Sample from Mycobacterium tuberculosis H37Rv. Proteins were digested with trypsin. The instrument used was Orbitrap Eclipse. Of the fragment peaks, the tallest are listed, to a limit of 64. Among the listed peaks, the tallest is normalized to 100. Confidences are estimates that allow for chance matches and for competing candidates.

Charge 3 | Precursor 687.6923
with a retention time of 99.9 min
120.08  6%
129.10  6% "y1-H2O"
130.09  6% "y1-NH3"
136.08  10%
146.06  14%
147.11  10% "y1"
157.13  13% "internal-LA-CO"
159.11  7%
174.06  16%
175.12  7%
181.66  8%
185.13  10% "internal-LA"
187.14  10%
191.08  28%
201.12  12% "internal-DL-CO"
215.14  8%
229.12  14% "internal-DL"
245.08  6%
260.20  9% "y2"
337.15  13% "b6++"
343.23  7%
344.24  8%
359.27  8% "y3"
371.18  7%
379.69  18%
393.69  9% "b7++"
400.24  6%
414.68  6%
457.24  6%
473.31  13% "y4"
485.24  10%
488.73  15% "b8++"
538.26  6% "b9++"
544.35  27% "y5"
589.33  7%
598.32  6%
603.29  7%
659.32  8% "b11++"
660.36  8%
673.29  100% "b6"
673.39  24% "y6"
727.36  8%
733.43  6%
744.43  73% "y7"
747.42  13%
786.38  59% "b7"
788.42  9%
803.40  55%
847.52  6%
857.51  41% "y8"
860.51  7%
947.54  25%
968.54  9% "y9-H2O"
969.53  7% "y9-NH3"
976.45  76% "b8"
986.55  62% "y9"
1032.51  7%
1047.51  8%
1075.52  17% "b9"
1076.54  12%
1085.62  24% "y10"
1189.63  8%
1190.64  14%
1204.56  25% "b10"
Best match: TREGNDLW(+3.99)VELAEANVLK
Est. probability: 90%
Modifications: oxidation to kynurenine on W8
Formula: C89H145N25O31
Precursor error: +0.6 ppm
Explained intensity: 64%
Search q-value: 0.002
Precursor neutral mass: 2060.055 Da
Order not shown by the fragments: T1-D6